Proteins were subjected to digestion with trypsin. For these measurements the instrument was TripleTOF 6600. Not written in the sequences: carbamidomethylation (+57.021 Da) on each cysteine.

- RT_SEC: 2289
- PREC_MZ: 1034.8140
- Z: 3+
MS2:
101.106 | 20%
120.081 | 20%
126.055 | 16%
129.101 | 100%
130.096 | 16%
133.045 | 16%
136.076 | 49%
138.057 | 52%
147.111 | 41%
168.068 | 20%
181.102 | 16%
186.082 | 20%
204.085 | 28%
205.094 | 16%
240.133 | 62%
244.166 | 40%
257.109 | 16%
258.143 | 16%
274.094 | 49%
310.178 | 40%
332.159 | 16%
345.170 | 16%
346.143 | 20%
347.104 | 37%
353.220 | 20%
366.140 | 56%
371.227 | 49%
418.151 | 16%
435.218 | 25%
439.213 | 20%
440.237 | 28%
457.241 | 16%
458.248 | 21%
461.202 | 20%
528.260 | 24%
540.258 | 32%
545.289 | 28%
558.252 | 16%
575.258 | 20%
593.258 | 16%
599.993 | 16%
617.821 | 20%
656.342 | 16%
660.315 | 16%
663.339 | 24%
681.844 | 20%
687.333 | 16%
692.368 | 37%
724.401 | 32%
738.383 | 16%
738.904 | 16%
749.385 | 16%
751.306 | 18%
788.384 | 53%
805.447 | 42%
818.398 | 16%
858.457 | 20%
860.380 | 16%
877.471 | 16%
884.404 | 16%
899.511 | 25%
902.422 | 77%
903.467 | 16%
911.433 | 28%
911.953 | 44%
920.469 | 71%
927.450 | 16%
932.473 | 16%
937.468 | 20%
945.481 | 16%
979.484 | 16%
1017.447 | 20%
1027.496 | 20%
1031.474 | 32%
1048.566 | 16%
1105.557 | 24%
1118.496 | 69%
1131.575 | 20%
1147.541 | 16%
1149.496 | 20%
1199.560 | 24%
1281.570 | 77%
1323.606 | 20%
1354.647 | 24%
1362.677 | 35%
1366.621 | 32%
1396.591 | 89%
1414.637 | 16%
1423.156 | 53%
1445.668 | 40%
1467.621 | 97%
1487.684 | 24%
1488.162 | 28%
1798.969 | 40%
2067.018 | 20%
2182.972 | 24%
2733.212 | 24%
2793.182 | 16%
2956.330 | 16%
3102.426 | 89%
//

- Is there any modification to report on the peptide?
  No.

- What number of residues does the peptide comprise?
  Length: 26 residues.

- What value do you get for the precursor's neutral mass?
  The neutral mass is 3101.420 Da, from (m/z − 1.00728) × 3.

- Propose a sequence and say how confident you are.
  KELSSFIDKGQELCADYSENTFTEYK
Confidence in the match: 99%
Runners-up: none found

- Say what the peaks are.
  101.11: a1; 120.08: immonium F; 129.10: y1-H2O; 136.08: immonium Y; 147.11: y1; 240.13: b2-H2O; 258.14: b2; 310.18: y2; 353.22: b3-H2O; 371.23: b3; 439.21: y3; 528.26: b5-NH3; 540.26: y4; 545.29: b5; 681.84: b12(2+); 687.33: y5; 692.37: b6; 738.38: b13(2+); 788.38: y6; 805.45: b7; 818.40: b14(2+); 884.40: y7-H2O; 902.42: y7; 911.43: b16(2+); 920.47: b8; 1027.50: b18-H2O(2+); 1031.47: y8; 1048.57: b9; 1118.50: y9; 1149.50: y19(2+); 1199.56: b21-H2O(2+); 1281.57: y10; 1323.61: b23-H2O(2+); 1362.68: b12; 1366.62: y23(2+); 1396.59: y11; 1414.64: y24-NH3(2+); 1423.16: y24(2+); 1467.62: y12; 1487.68: y25(2+); 2182.97: y18; 2956.33: b25; 3102.43: precursor

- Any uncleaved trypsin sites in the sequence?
  2 left uncut: after K1 and K9.